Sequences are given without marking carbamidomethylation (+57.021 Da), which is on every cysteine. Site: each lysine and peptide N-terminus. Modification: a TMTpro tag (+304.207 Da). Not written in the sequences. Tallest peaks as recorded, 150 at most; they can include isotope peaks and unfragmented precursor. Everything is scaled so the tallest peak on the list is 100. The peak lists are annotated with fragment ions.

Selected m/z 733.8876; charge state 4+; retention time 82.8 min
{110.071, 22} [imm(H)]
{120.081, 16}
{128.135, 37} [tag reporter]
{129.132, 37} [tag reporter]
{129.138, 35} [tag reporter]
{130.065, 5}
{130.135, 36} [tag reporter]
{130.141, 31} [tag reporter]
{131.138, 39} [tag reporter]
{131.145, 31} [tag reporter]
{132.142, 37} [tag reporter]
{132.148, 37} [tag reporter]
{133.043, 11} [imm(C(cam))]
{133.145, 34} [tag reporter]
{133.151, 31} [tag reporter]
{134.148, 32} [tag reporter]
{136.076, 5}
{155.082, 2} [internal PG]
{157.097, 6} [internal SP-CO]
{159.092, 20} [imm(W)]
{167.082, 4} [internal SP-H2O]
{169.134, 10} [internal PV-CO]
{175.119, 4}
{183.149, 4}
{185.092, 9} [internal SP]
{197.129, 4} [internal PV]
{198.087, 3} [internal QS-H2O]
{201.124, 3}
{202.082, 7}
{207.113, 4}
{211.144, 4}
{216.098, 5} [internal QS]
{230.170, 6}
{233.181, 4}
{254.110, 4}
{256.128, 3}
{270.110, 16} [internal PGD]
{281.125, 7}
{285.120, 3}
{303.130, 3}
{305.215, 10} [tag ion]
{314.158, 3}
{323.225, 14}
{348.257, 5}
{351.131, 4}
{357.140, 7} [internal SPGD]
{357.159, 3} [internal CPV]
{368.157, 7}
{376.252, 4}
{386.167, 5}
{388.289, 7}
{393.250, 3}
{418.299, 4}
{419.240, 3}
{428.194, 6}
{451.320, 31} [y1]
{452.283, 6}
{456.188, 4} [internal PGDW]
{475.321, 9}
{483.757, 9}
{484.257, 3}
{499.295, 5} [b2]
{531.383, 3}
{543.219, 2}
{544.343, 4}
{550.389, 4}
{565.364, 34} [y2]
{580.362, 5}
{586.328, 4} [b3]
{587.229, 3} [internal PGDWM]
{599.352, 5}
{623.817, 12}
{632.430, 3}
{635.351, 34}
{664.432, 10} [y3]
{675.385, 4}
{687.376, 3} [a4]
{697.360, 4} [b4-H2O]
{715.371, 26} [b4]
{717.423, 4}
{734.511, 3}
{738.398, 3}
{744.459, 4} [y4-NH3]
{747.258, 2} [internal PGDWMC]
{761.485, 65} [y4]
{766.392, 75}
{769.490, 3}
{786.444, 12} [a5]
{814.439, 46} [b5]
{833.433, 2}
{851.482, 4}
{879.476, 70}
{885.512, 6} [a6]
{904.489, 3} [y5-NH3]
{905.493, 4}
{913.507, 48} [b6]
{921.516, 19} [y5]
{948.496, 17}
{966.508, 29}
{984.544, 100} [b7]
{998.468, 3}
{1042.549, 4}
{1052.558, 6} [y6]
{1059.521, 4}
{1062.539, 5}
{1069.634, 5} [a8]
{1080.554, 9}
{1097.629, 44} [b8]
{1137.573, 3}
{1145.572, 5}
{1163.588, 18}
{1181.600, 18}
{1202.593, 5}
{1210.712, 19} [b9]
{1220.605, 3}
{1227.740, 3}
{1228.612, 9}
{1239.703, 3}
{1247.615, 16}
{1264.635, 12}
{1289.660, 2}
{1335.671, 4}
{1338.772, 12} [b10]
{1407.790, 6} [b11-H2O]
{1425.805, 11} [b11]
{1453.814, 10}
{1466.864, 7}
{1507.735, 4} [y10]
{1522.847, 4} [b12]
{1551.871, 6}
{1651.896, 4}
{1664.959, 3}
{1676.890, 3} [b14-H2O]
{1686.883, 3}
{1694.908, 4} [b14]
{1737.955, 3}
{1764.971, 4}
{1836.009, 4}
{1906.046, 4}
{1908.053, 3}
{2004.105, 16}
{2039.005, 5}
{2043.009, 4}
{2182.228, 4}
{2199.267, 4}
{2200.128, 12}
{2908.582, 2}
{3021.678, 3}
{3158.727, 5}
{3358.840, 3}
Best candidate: GHSEVVAILQSPGDWMCPVNK
Probability: 99%
Precursor mass error: -0.7 ppm | Bond coverage: 18 of 20 | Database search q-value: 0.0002 | Protein match: E3 ubiquitin-protein ligase (Hectd1, D3ZLS5) | Location: 471-491 | Taxon: Rattus norvegicus | Neutral mass: 2931.521 Da | Order not fixed by the main ion series: G1-H2, G13-D14

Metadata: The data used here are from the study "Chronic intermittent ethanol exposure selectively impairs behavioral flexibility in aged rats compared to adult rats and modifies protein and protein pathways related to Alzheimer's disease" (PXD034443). Biological source: Rattus norvegicus. Sample details: material: hippocampus; time: aged (70 weeks old at start); tmt mix: ethanol gavage and water gavage rats; fraction: 9. Peptides were generated by digestion with trypsin. For these measurements the instrument was Q Exactive HF.